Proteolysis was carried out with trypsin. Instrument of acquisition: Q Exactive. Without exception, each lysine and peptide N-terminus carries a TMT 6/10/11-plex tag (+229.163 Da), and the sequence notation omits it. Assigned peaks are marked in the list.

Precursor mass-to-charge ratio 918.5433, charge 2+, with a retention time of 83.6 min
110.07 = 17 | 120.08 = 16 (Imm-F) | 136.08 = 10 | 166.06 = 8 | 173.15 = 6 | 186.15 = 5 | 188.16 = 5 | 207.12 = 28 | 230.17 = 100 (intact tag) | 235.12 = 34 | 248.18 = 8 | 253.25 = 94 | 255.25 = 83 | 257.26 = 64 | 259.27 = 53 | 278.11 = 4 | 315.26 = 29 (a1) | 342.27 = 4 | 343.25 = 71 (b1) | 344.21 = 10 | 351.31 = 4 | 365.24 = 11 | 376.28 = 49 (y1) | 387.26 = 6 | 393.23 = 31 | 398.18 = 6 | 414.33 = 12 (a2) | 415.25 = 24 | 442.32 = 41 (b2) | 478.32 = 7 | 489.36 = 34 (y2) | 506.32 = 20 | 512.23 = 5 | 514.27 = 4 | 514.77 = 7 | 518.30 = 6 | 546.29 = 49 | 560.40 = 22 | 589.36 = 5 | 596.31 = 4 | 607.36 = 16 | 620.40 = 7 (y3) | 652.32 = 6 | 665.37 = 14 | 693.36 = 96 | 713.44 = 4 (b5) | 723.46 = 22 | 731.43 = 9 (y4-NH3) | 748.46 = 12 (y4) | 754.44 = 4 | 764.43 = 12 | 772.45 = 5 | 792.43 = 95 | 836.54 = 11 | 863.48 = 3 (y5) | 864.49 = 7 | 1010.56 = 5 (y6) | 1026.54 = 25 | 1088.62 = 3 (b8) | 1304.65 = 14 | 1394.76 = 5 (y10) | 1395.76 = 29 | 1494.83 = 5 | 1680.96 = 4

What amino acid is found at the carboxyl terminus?
Lysine, symbol K.

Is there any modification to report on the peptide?
Negative.

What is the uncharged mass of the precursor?
1835.072 Da, which is the difference m/z − 1.00728 multiplied by 2.

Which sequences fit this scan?
LVPSSLFDQMLK (almost certain, 99%)

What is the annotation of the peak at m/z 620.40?
The peak at m/z 620.40 is the ion y3, which here means the last 3 residues (MLK), charge 1+.

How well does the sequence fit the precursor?
That is an error of +4.8 ppm, since the calculated m/z is 918.5389.

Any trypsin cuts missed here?
There are none.